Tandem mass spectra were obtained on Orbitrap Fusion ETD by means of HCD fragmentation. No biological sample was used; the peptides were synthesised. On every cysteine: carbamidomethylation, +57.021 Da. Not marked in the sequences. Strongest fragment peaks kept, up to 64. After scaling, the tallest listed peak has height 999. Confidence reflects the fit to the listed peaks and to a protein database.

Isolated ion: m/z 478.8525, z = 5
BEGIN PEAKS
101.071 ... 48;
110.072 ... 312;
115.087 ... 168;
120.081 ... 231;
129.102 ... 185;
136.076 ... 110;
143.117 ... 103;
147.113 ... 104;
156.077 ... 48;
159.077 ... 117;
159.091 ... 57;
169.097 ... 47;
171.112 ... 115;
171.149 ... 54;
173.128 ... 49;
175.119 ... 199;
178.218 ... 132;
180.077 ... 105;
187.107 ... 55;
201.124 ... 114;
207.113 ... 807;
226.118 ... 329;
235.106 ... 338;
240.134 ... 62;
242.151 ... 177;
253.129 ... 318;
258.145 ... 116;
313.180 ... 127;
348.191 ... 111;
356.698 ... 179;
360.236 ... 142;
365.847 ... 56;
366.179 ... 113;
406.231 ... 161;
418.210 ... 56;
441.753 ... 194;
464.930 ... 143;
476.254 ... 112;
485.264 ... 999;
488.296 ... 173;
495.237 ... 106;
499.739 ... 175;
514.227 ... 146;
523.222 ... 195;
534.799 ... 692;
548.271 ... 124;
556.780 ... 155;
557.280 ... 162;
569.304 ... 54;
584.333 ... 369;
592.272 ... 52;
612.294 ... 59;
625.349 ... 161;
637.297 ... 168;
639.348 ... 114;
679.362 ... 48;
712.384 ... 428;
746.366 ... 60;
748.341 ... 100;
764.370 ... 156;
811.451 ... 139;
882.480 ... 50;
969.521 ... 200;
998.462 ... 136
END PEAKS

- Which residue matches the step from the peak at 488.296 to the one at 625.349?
  A residue mass of 137.059, that of histidine (H), matches the observed gap of 137.053.

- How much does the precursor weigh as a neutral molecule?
  Result 2389.226 Da; calc: (m/z − 1.00728) × 5.

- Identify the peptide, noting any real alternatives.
  SFLQPHSSNPQVVSAVSHQGKR, probability 99%

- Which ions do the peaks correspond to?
    101.071 imm(Q)
  110.072 imm(H)
  120.081 imm(F)
  143.117 AV-CO internal
  159.077 SA internal
  169.097 VS-H2O internal
  171.112 AV internal
  175.119 y1
  187.107 VS internal
  207.113 a2
  226.118 QP internal
  235.106 b2
  240.134 VSA-H2O internal
  242.151 LQ internal
  258.145 VSA internal
  313.180 y5++
  348.191 b3
  356.698 y6++
  360.236 y3
  406.231 y7++
  441.753 y8++
  464.930 y13+++
  476.254 b4
  485.264 y9++
  488.296 y4
  499.739 b9++
  523.222 PHSSN internal
  534.799 y10++
  548.271 b10++
  584.333 y11++
  612.294 b11++
  625.349 y5
  639.348 y12-H2O++
  712.384 y6
  746.366 b14-NH3++
  811.451 y7
  882.480 y8
  969.521 y9
  998.462 b9